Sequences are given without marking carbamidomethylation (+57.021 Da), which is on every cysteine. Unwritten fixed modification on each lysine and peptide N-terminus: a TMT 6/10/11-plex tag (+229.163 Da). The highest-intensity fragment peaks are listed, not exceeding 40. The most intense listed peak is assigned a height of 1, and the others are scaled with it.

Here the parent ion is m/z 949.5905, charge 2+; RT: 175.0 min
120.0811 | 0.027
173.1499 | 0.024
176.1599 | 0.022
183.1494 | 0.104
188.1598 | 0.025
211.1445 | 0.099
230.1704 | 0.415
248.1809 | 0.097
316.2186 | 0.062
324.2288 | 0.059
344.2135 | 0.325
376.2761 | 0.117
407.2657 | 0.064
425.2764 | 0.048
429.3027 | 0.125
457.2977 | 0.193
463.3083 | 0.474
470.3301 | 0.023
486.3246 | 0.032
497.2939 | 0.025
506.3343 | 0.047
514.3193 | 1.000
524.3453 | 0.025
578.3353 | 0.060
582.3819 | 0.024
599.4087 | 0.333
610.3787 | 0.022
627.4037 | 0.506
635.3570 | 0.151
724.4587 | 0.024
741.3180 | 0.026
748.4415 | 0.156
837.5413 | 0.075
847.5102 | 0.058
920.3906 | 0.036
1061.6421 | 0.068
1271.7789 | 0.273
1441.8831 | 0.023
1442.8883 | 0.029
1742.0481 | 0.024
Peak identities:
514.32: b3
627.40: b4
463.31: y2
230.17: intact tag
599.41: a4
344.21: b1
1271.78: y10
457.30: b2
748.44: y5
635.36: y4
429.30: a2
376.28: y1
183.15: int IP-CO
211.14: int IP
837.54: b6
1061.64: y8
316.22: a1
578.34: y3
324.23: int IPI
847.51: y6
425.28: int PIIT
486.32: a3
1442.89: y12 13C
524.35: int PIITV
497.29: b3-NH3
724.46: b5
1441.88: y12
610.38: b4-NH3
Sequence: NLGIPIITVLGDSK (confidence 0.99)
Formula: C81[13C]8H154N18[15N]2O24 | Calculated mass: 1897.1654 Da | Intensity explained: 92% | From protein: Cytoskeleton-associated protein 5 (CKAP5, Q14008) | Protein's organism: Homo sapiens | Neutral mass: 1897.166 Da

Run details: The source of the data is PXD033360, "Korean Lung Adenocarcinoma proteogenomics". Derived from Homo sapiens. Cryo-pulverized tissue lysed in 8 M urea, reduced, alkylated, LysC/trypsin digested, TMT 10-plex labelled, high-pH reversed-phase fractionated (24 fractions), nanoLC C18 50 cm, 180 min gradient, Q Exactive DDA HCD. Conditions of this sample: material: lung tissue; clinical group: never-smoker lung adenocarcinoma without EGFR or ALK alteration; extract: tryptic peptides, high-pH reversed-phase fraction, global proteome; fraction: 1. Digestion was done with trypsin. Instrument: Q Exactive, HCD.